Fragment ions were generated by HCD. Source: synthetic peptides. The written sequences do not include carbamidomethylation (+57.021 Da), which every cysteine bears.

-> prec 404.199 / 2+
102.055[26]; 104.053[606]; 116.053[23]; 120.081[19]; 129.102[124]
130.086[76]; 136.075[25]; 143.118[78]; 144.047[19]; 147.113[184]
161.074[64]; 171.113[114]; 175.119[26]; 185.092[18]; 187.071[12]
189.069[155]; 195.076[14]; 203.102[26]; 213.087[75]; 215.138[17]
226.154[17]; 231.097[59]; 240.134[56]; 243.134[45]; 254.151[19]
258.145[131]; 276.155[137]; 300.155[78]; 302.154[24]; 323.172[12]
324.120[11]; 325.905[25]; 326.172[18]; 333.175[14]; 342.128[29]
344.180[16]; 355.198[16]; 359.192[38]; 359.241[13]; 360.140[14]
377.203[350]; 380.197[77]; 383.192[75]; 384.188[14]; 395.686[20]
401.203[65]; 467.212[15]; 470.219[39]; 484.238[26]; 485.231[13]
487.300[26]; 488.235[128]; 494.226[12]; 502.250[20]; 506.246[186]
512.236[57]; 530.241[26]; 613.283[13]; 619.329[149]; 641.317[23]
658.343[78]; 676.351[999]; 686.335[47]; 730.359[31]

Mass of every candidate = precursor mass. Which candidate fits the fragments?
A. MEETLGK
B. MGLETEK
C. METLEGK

MGLETEK (B).

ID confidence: 99%
Peak annotations: y1 147.113 | y2 276.155 | y3 377.203 | y4 506.246 | y5 619.329 | y6 676.351 | b2 189.069 | b3 302.154 | y1-H2O 129.102 | y1-NH3 130.086 | y2-H2O 258.145 | y3-H2O 359.192 | y4-H2O 488.235 | y6-H2O 658.343 | a2 161.074 | p-NH3²⁺ 395.686 | internal-GL-CO 143.118 | internal-GL 171.113 | internal-ET-CO 203.102 | internal-ET-H2O 213.087 | internal-LE-CO 215.138 | internal-ET 231.097 | internal-LE 243.134 | internal-GLE 300.155 | internal-LET-H2O 326.172 | internal-ETE-H2O 342.128 | internal-LET 344.180 | internal-ETE 360.140 | internal-GLET 401.203 | Imm-E 102.055 | Imm-M 104.053